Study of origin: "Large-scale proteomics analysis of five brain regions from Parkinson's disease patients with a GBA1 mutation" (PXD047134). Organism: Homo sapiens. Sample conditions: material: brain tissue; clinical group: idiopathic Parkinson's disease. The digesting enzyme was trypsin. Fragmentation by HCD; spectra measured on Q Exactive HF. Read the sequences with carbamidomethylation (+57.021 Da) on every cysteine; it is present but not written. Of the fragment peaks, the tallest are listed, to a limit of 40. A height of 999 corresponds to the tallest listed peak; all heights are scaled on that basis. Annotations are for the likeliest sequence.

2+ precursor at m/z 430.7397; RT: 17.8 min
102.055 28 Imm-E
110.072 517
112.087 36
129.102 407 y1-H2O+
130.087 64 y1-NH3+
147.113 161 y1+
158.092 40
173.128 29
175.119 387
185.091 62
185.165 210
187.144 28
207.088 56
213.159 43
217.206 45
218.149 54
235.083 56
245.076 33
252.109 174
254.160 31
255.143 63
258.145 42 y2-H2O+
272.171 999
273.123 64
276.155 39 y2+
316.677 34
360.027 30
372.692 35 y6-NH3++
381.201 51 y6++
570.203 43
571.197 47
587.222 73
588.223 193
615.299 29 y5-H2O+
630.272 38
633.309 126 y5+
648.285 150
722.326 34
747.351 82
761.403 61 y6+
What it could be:
* VKEDLEK [highly likely]
Modified residues: none | Calculated monoisotopic mass: 859.4651 Da | Precursor mass error: -0.3 ppm | Matched intensity: 22% | Measured neutral mass: 859.465 Da